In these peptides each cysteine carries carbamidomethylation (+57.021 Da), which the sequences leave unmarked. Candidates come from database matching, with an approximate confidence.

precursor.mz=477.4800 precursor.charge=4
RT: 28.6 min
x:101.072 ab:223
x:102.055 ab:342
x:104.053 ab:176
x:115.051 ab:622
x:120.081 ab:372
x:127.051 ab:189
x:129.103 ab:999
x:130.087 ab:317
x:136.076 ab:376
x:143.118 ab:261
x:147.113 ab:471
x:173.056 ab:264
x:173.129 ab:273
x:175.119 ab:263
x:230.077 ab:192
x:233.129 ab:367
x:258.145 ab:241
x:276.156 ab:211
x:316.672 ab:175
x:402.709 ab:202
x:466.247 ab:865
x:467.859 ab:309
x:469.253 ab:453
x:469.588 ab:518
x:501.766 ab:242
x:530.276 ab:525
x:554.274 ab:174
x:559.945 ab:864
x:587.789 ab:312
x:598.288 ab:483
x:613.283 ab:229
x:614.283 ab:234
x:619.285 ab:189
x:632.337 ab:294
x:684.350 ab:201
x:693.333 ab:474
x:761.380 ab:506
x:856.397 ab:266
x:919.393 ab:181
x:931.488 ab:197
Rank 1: GGDFRAEDGAGLEAREEK (99%)
Elemental formula: C78H123N25O31
Precursor error: +4.8 ppm
Share of listed intensity explained: 60%
Organism: Homo sapiens
Observed mass: 1905.891 Da
Residues the ladder does not order: F4-E7, G11-L12, A14-E16
Peaks accounted for:
Imm-E: 102.055
b(2): 115.051
Imm-F: 120.081
y(1)-H2O: 129.103
y(1)-NH3: 130.087
y(1): 147.113
GD internal: 173.056
b(3): 230.077
y(2)-H2O: 258.145
y(2): 276.156
y(5)²⁺: 316.672
y(8)²⁺: 466.247
y(9)²⁺: 501.766
y(10)²⁺: 530.276
y(15)³⁺: 559.945
y(11)²⁺: 587.789
y(16)³⁺: 598.288
y(5): 632.337
y(6): 761.380
y(8): 931.488

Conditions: The sample was sourced from Homo sapiens. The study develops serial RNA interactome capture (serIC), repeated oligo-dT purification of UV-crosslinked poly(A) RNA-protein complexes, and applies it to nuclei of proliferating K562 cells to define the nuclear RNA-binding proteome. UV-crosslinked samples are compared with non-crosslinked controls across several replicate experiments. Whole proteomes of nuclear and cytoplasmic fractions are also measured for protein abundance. Conditions of this sample: strain: K562; material: nuclear fraction; extract: total protein; method: nanoLC-MS/MS Q Exactive Plus, data-dependent. Digested with trypsin. Note that fragmentation was by HCD.